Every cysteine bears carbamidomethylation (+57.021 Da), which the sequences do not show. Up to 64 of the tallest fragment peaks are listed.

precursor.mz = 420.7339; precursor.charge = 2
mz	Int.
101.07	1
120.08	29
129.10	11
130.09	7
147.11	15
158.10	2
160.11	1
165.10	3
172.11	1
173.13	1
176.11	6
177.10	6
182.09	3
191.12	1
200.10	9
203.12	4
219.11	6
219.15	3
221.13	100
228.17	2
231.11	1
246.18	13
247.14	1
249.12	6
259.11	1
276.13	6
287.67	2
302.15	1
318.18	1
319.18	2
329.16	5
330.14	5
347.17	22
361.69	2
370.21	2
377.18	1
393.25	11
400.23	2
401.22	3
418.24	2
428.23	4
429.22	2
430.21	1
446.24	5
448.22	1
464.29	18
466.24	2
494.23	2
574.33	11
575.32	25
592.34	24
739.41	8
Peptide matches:
- TFQAFVK | 99%
Formula: C41H61N9O10
Monoisotopic mass: 839.4541 Da
Precursor mass error: -1.1 ppm
Residues whose order the peaks leave open: none
Peak labels:
y1 147.11
y2 246.18
y3 393.25
y4 464.29
y5 592.34
y6 739.41
y6++ 370.21
b2 249.12
b3 377.18
b4 448.22
y1-H2O 129.10
y1-NH3 130.09
y2-H2O 228.17
y5-NH3 575.32
y6-NH3++ 361.69
b2-H2O 231.11
b4-H2O 430.21
a2 221.13
internal-QA-CO 172.11
internal-AF-CO 191.12
internal-QA 200.10
internal-AF 219.11
internal-FV-CO 219.15
internal-FV 247.14
internal-FQ 276.13
internal-AFV 318.18
internal-FQA 347.17
internal-QAFV 446.24
Imm-Q 101.07
Imm-F 120.08

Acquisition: Conditions of this sample: run type: standard. The fragments were produced by HCD. Source: synthetic peptides.